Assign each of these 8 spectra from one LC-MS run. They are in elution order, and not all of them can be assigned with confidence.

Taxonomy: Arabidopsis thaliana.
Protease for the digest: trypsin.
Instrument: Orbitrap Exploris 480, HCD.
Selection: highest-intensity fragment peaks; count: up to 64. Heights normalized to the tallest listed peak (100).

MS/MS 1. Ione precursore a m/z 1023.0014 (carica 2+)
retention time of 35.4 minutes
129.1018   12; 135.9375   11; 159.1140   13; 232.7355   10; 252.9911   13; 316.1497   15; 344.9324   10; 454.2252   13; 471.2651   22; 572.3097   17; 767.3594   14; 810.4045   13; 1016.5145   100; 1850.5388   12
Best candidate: SVEVGVTNQDPPSYTPQAR
Chance of being right: 0.60
Fragment assignments:
129.1018   12 ?; 135.9375   11 ?; 159.1140   13 a2; 232.7355   10 ?; 252.9911   13 ?; 316.1497   15 b3; 344.9324   10 ?; 454.2252   13 b5-H2O; 471.2651   22 y4; 572.3097   17 y5; 767.3594   14 ?; 810.4045   13 ?; 1016.5145   100 y9; 1850.5388   12 ?

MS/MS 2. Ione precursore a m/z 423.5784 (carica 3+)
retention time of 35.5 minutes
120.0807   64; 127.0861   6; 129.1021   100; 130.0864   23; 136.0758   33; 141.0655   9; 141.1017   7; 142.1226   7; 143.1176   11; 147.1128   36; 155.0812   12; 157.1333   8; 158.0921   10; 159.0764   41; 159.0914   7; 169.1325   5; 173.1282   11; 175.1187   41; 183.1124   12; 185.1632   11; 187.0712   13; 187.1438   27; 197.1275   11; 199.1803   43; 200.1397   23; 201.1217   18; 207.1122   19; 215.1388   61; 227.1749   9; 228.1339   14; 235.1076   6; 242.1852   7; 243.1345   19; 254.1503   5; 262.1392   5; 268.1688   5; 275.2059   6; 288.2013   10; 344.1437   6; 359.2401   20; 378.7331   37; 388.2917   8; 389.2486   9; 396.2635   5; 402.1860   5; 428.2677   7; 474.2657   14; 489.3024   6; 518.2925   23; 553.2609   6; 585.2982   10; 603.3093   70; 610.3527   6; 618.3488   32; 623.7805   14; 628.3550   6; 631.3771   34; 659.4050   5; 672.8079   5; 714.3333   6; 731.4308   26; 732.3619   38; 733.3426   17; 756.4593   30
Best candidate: DANIVPGIKVDK
Chance of being right: 0.99
Mods: none; Elemental formula: C56H97N15O18; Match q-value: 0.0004; Order taken from the database: D1-A2, N3-I4, G7-I8, K9-V10
Fragment assignments:
120.0807   64 ?; 127.0861   6 ?; 129.1021   100 y1-H2O; 130.0864   23 y1-NH3; 136.0758   33 ?; 141.0655   9 ?; 141.1017   7 ?; 142.1226   7 ?; 143.1176   11 ?; 147.1128   36 y1; 155.0812   12 ?; 157.1333   8 ?; 158.0921   10 ?; 159.0764   41 a2; 159.0914   7 ?; 169.1325   5 ?; 173.1282   11 ?; 175.1187   41 ?; 183.1124   12 ?; 185.1632   11 ?; 187.0712   13 b2; 187.1438   27 ?; 197.1275   11 ?; 199.1803   43 ?; 200.1397   23 ?; 201.1217   18 ?; 207.1122   19 ?; 215.1388   61 ?; 227.1749   9 ?; 228.1339   14 ?; 235.1076   6 ?; 242.1852   7 ?; 243.1345   19 ?; 254.1503   5 ?; 262.1392   5 y2; 268.1688   5 ?; 275.2059   6 ?; 288.2013   10 ?; 344.1437   6 ?; 359.2401   20 ?; 378.7331   37 y7^2+; 388.2917   8 ?; 389.2486   9 ?; 396.2635   5 ?; 402.1860   5 ?; 428.2677   7 y8^2+; 474.2657   14 ?; 489.3024   6 y4; 518.2925   23 ?; 553.2609   6 ?; 585.2982   10 ?; 603.3093   70 ?; 610.3527   6 ?; 618.3488   32 ?; 623.7805   14 ?; 628.3550   6 ?; 631.3771   34 ?; 659.4050   5 y6; 672.8079   5 ?; 714.3333   6 ?; 731.4308   26 ?; 732.3619   38 ?; 733.3426   17 ?; 756.4593   30 y7

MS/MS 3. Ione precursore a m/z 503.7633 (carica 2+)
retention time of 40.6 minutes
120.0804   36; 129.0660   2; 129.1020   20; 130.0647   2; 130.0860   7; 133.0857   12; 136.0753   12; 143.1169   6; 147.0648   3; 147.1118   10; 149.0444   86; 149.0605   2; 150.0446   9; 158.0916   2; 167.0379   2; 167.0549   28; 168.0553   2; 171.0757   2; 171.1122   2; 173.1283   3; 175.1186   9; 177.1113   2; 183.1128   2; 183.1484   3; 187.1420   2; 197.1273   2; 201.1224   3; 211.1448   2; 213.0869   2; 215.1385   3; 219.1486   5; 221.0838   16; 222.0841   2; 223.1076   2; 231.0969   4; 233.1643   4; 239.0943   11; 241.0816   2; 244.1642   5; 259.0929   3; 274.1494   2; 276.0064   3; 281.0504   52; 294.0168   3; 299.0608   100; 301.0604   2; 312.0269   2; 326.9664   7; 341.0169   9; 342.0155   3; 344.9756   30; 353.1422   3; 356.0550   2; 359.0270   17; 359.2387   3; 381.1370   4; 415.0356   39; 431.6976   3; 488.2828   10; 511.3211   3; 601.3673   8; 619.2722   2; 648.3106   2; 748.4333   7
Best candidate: EEFIELAR
Chance of being right: 0.90
Mods: none; Elemental formula: C45H71N11O15; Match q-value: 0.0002; Order taken from the database: L6-A7
Fragment assignments:
120.0804   36 imm. F; 129.0660   2 ?; 129.1020   20 ?; 130.0647   2 ?; 130.0860   7 ?; 133.0857   12 ?; 136.0753   12 ?; 143.1169   6 ?; 147.0648   3 ?; 147.1118   10 ?; 149.0444   86 ?; 149.0605   2 ?; 150.0446   9 ?; 158.0916   2 y1-NH3; 167.0379   2 ?; 167.0549   28 ?; 168.0553   2 ?; 171.0757   2 ?; 171.1122   2 ?; 173.1283   3 ?; 175.1186   9 y1; 177.1113   2 ?; 183.1128   2 ?; 183.1484   3 ?; 187.1420   2 ?; 197.1273   2 ?; 201.1224   3 ?; 211.1448   2 ?; 213.0869   2 ?; 215.1385   3 ?; 219.1486   5 ?; 221.0838   16 ?; 222.0841   2 ?; 223.1076   2 ?; 231.0969   4 a2; 233.1643   4 ?; 239.0943   11 ?; 241.0816   2 b2-H2O; 244.1642   5 ?; 259.0929   3 b2; 274.1494   2 ?; 276.0064   3 ?; 281.0504   52 ?; 294.0168   3 ?; 299.0608   100 ?; 301.0604   2 ?; 312.0269   2 ?; 326.9664   7 ?; 341.0169   9 ?; 342.0155   3 ?; 344.9756   30 ?; 353.1422   3 ?; 356.0550   2 ?; 359.0270   17 ?; 359.2387   3 y3; 381.1370   4 ?; 415.0356   39 ?; 431.6976   3 ?; 488.2828   10 y4; 511.3211   3 ?; 601.3673   8 y5; 619.2722   2 ?; 648.3106   2 ?; 748.4333   7 y6

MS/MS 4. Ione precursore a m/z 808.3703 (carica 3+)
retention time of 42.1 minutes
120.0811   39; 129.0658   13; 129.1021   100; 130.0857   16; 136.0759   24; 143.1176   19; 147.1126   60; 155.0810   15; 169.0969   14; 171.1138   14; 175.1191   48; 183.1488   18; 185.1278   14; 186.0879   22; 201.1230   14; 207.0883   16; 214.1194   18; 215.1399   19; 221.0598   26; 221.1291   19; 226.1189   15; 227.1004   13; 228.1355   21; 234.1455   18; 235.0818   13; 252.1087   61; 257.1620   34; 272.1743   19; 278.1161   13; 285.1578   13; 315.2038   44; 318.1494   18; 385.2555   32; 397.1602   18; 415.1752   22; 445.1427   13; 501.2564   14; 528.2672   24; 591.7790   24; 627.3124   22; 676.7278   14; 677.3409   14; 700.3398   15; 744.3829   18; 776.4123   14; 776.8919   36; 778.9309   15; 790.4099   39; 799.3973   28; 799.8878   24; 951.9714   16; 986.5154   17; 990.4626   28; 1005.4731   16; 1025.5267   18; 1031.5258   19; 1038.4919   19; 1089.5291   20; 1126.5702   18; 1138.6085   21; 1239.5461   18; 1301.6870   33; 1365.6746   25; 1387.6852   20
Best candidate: AGGVEADM[+15.9949]M[+15.9949]AANELNAHSFLQSK
Chance of being right: 0.90
Mods: oxidation on M8 and oxidation on M9; Elemental formula: C100H159N29O37S2; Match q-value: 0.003; Order taken from the database: A1-G2, A6-A11, N12-L14, N15-Q21
Fragment assignments:
120.0811   39 imm. F; 129.0658   13 b2; 129.1021   100 y1-H2O; 130.0857   16 y1-NH3; 136.0759   24 ?; 143.1176   19 ?; 147.1126   60 y1; 155.0810   15 ?; 169.0969   14 ?; 171.1138   14 ?; 175.1191   48 ?; 183.1488   18 ?; 185.1278   14 ?; 186.0879   22 b3; 201.1230   14 ?; 207.0883   16 ?; 214.1194   18 ?; 215.1399   19 ?; 221.0598   26 ?; 221.1291   19 ?; 226.1189   15 ?; 227.1004   13 ?; 228.1355   21 ?; 234.1455   18 y2; 235.0818   13 ?; 252.1087   61 ?; 257.1620   34 a4; 272.1743   19 ?; 278.1161   13 ?; 285.1578   13 b4; 315.2038   44 ?; 318.1494   18 ?; 385.2555   32 ?; 397.1602   18 ?; 415.1752   22 ?; 445.1427   13 ?; 501.2564   14 ?; 528.2672   24 ?; 591.7790   24 ?; 627.3124   22 ?; 676.7278   14 ?; 677.3409   14 ?; 700.3398   15 ?; 744.3829   18 ?; 776.4123   14 ?; 776.8919   36 ?; 778.9309   15 ?; 790.4099   39 ?; 799.3973   28 ?; 799.8878   24 ?; 951.9714   16 ?; 986.5154   17 ?; 990.4626   28 ?; 1005.4731   16 y18^2+; 1025.5267   18 ?; 1031.5258   19 y9; 1038.4919   19 ?; 1089.5291   20 ?; 1126.5702   18 ?; 1138.6085   21 ?; 1239.5461   18 ?; 1301.6870   33 ?; 1365.6746   25 ?; 1387.6852   20 y12

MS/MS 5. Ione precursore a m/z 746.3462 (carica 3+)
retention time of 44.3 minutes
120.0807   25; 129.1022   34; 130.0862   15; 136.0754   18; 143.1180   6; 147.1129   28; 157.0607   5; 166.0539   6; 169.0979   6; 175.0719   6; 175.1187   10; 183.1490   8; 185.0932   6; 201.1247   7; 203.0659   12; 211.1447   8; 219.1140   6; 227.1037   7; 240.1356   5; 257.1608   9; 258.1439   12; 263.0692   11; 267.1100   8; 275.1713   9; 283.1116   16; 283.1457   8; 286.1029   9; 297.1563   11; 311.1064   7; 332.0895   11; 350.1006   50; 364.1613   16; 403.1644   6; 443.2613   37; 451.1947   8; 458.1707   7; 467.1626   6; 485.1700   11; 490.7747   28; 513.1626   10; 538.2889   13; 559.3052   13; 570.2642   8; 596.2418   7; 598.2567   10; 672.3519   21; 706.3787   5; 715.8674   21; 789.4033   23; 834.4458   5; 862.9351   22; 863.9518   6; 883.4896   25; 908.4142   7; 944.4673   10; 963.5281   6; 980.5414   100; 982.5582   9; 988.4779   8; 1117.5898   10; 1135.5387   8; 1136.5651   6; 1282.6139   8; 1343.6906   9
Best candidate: SDM[+15.9949]YFFSPEHPPLTEPAQK
Chance of being right: 0.99
Mods: oxidation on M3; Elemental formula: C102H145N23O32S; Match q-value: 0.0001; Order taken from the database: S1-D2, P8-E9, P12-E15, P16-A17
Fragment assignments:
120.0807   25 imm. F; 129.1022   34 y1-H2O; 130.0862   15 y1-NH3; 136.0754   18 imm. Y; 143.1180   6 ?; 147.1129   28 y1; 157.0607   5 ?; 166.0539   6 ?; 169.0979   6 internal PA; 175.0719   6 a2; 175.1187   10 ?; 183.1490   8 internal PL-CO; 185.0932   6 internal SP; 201.1247   7 ?; 203.0659   12 b2; 211.1447   8 internal PL; 219.1140   6 ?; 227.1037   7 internal PE; 240.1356   5 ?; 257.1608   9 y2-H2O; 258.1439   12 y2-NH3; 263.0692   11 internal DM[+15.9949]; 267.1100   8 internal EH; 275.1713   9 y2; 283.1116   16 internal M[+15.9949]Y-CO; 283.1457   8 ?; 286.1029   9 b3-CH4SO; 297.1563   11 internal PAQ; 311.1064   7 internal M[+15.9949]Y; 332.0895   11 b3-H2O; 350.1006   50 b3; 364.1613   16 internal PEH; 403.1644   6 ?; 443.2613   37 y4; 451.1947   8 internal SPEH; 458.1707   7 internal M[+15.9949]YF; 467.1626   6 ?; 485.1700   11 a4; 490.7747   28 y9^2+; 513.1626   10 b4; 538.2889   13 internal PPLTE; 559.3052   13 y10^2+; 570.2642   8 ?; 596.2418   7 ?; 598.2567   10 ?; 672.3519   21 y12^2+; 706.3787   5 ?; 715.8674   21 y13^2+; 789.4033   23 y14^2+; 834.4458   5 ?; 862.9351   22 y15^2+; 863.9518   6 ?; 883.4896   25 y8; 908.4142   7 ?; 944.4673   10 y16^2+; 963.5281   6 ?; 980.5414   100 y9; 982.5582   9 ?; 988.4779   8 ?; 1117.5898   10 y10; 1135.5387   8 ?; 1136.5651   6 ?; 1282.6139   8 ?; 1343.6906   9 y12

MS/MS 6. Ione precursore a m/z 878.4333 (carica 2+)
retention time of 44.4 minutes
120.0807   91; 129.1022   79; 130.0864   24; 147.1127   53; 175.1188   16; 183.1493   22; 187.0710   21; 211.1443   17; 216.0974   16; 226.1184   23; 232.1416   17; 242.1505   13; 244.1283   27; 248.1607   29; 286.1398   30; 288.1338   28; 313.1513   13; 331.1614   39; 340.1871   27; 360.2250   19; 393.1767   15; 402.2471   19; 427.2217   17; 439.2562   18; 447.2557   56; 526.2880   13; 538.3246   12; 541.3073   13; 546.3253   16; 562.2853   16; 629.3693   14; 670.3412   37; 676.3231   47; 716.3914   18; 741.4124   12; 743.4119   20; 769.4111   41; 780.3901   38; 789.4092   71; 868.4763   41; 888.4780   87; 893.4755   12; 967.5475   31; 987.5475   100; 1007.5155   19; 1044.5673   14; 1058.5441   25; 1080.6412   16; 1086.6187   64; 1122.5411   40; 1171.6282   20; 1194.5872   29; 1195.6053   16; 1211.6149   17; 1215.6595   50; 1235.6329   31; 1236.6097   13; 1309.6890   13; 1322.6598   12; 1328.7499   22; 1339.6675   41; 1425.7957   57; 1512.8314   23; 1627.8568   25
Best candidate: GTFSQLDNLSM[+15.9949]ANITK
Chance of being right: 0.99
Mods: oxidation on M11; Elemental formula: C74H122N20O27S; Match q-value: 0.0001; Organism: Arabidopsis thaliana; Order taken from the database: G1-S4, S10-M11, A12-I14
Fragment assignments:
120.0807   91 imm. F; 129.1022   79 y1-H2O; 130.0864   24 y1-NH3; 147.1127   53 y1; 175.1188   16 ?; 183.1493   22 ?; 187.0710   21 ?; 211.1443   17 ?; 216.0974   16 ?; 226.1184   23 ?; 232.1416   17 ?; 242.1505   13 ?; 244.1283   27 ?; 248.1607   29 y2; 286.1398   30 ?; 288.1338   28 b3-H2O; 313.1513   13 ?; 331.1614   39 ?; 340.1871   27 ?; 360.2250   19 ?; 393.1767   15 b4; 402.2471   19 ?; 427.2217   17 ?; 439.2562   18 ?; 447.2557   56 ?; 526.2880   13 ?; 538.3246   12 ?; 541.3073   13 ?; 546.3253   16 y5; 562.2853   16 ?; 629.3693   14 ?; 670.3412   37 ?; 676.3231   47 ?; 716.3914   18 y7-CH4SO; 741.4124   12 ?; 743.4119   20 ?; 769.4111   41 ?; 780.3901   38 y7; 789.4092   71 ?; 868.4763   41 ?; 888.4780   87 ?; 893.4755   12 y8; 967.5475   31 ?; 987.5475   100 ?; 1007.5155   19 y9; 1044.5673   14 ?; 1058.5441   25 y10-CH4SO; 1080.6412   16 ?; 1086.6187   64 ?; 1122.5411   40 y10; 1171.6282   20 y11-CH4SO; 1194.5872   29 ?; 1195.6053   16 ?; 1211.6149   17 ?; 1215.6595   50 ?; 1235.6329   31 y11; 1236.6097   13 ?; 1309.6890   13 ?; 1322.6598   12 ?; 1328.7499   22 ?; 1339.6675   41 ?; 1425.7957   57 ?; 1512.8314   23 ?; 1627.8568   25 ?

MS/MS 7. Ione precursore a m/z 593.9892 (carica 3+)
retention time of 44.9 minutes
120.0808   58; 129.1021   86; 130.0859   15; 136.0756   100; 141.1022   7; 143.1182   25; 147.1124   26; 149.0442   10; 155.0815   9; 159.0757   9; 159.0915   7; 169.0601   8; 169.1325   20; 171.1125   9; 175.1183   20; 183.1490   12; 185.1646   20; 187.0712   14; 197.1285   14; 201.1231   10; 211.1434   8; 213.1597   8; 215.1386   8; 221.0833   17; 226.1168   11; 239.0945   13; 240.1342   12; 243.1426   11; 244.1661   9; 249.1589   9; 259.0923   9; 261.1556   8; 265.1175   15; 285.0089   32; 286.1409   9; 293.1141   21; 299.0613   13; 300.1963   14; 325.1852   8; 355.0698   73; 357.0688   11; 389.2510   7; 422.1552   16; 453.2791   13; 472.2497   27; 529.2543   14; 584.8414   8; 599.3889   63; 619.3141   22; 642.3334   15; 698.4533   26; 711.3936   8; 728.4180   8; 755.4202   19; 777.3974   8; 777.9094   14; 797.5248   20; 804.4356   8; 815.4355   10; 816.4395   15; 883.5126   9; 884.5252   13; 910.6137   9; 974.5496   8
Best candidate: EGVYEEYIVVPINKK
Chance of being right: 0.99
Mods: none; Elemental formula: C83H130N18O25; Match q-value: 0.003; Order taken from the database: E1-G2, Y4-Y7, P11-I12, N13-K14
Fragment assignments:
120.0808   58 ?; 129.1021   86 y1-H2O; 130.0859   15 y1-NH3; 136.0756   100 imm. Y; 141.1022   7 ?; 143.1182   25 ?; 147.1124   26 y1; 149.0442   10 ?; 155.0815   9 ?; 159.0757   9 a2; 159.0915   7 ?; 169.0601   8 b2-H2O; 169.1325   20 ?; 171.1125   9 ?; 175.1183   20 ?; 183.1490   12 ?; 185.1646   20 ?; 187.0712   14 b2; 197.1285   14 ?; 201.1231   10 ?; 211.1434   8 ?; 213.1597   8 ?; 215.1386   8 ?; 221.0833   17 ?; 226.1168   11 ?; 239.0945   13 ?; 240.1342   12 ?; 243.1426   11 ?; 244.1661   9 ?; 249.1589   9 ?; 259.0923   9 ?; 261.1556   8 ?; 265.1175   15 ?; 285.0089   32 ?; 286.1409   9 b3; 293.1141   21 ?; 299.0613   13 ?; 300.1963   14 y5^2+; 325.1852   8 internal PIN; 355.0698   73 ?; 357.0688   11 ?; 389.2510   7 y3; 422.1552   16 internal YEE; 453.2791   13 internal PINK; 472.2497   27 ?; 529.2543   14 ?; 584.8414   8 ?; 599.3889   63 y5; 619.3141   22 ?; 642.3334   15 ?; 698.4533   26 y6; 711.3936   8 ?; 728.4180   8 ?; 755.4202   19 ?; 777.3974   8 ?; 777.9094   14 ?; 797.5248   20 y7; 804.4356   8 ?; 815.4355   10 ?; 816.4395   15 ?; 883.5126   9 ?; 884.5252   13 ?; 910.6137   9 y8; 974.5496   8 ?
Likely interfering peptide: RWADIIKPGSVNTDPVFPNNK, charge 4, m/z 592.82; its peaks: y2 261.1556, y4 472.2497, b4 529.2543, b5 642.3334, b6 755.4202, b7 883.5126

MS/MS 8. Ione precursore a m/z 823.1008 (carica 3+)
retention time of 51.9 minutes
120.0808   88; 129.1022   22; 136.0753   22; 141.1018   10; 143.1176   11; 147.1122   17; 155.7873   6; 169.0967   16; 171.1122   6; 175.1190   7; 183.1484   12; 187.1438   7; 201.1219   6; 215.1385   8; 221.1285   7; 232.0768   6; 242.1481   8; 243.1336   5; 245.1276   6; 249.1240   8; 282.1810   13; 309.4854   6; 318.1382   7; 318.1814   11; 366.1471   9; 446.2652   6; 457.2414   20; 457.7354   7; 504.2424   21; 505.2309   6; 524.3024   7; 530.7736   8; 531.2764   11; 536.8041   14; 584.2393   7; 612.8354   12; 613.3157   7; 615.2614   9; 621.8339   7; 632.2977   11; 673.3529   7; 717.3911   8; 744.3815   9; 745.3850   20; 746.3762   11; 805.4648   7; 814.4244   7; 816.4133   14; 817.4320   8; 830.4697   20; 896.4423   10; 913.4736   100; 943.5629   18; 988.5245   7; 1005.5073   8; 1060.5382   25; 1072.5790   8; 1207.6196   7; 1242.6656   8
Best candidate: LGYSKPALIESTFFPALQGENGK
Chance of being right: 0.99
Mods: none; Elemental formula: C114H175N27O34; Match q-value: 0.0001; Organism: Arabidopsis thaliana; Order taken from the database: L1-G2, Y3-A7, S11-T12, G19-E20, N21-G22
Fragment assignments:
120.0808   88 imm. F; 129.1022   22 y1-H2O; 136.0753   22 imm. Y; 141.1018   10 internal PA-CO; 143.1176   11 a2; 147.1122   17 y1; 155.7873   6 ?; 169.0967   16 internal PA; 171.1122   6 b2; 175.1190   7 ?; 183.1484   12 ?; 187.1438   7 ?; 201.1219   6 ?; 215.1385   8 internal IE-CO; 221.1285   7 internal TF-CO; 232.0768   6 ?; 242.1481   8 internal LQ; 243.1336   5 internal IE; 245.1276   6 internal FP; 249.1240   8 internal TF; 282.1810   13 internal PAL; 309.4854   6 ?; 318.1382   7 ?; 318.1814   11 y3; 366.1471   9 ?; 446.2652   6 ?; 457.2414   20 y9^2+; 457.7354   7 ?; 504.2424   21 y5; 505.2309   6 ?; 524.3024   7 ?; 530.7736   8 y10^2+; 531.2764   11 ?; 536.8041   14 b10^2+; 584.2393   7 ?; 612.8354   12 ?; 613.3157   7 ?; 615.2614   9 y6-NH3; 621.8339   7 b12-H2O^2+; 632.2977   11 y6; 673.3529   7 ?; 717.3911   8 b7; 744.3815   9 ?; 745.3850   20 y7; 746.3762   11 ?; 805.4648   7 ?; 814.4244   7 ?; 816.4133   14 y8; 817.4320   8 precursor-NH3^3+; 830.4697   20 b8; 896.4423   10 y9-NH3; 913.4736   100 y9; 943.5629   18 b9; 988.5245   7 ?; 1005.5073   8 ?; 1060.5382   25 y10; 1072.5790   8 ?; 1207.6196   7 y11; 1242.6656   8 b12-H2O